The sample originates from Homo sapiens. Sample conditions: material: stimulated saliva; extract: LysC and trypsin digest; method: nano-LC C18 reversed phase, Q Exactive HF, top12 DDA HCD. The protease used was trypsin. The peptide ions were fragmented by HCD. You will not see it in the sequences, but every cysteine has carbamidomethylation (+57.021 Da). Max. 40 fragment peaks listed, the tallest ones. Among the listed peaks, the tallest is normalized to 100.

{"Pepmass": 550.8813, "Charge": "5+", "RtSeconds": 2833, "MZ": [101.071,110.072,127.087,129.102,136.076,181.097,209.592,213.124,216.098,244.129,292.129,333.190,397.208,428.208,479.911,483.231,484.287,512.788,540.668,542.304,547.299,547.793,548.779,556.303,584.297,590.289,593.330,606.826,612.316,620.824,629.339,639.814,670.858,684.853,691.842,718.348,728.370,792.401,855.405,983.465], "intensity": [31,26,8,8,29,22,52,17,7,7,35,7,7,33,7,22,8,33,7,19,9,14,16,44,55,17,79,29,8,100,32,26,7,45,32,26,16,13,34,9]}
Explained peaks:
* 101.071 = immonium Q
* 110.072 = immonium H
* 127.087 = b2-NH3++
* 216.098 = int(QS)
* 333.190 = y3
* 428.208 = y7++
* 483.231 = y8-H2O++
* 512.788 = b8++
* 547.299 = b9-H2O++
* 547.793 = b9-NH3++
* 548.779 = y9++
* 556.303 = b9++
* 584.297 = y10++
* 590.289 = y5
* 612.316 = b10-NH3++
* 620.824 = b10++
* 639.814 = y11-NH3++
* 684.853 = b11++
* 691.842 = y12++
* 718.348 = y6
* 728.370 = b12++
* 792.401 = b13++
* 855.405 = y7
* 983.465 = y8
Proposed sequence: RLQQDRLNSEQSQALQHQQETGR
Confidence: 99%
PTMs: none
Elemental formula: C110H184N42O41
Precursor error: +3.5 ppm
Matched intensity: 63%
Protein: Envoplakin (EVPL, Q92817)
Location: 63-85
Species: Homo sapiens
Observed mass: 2749.370 Da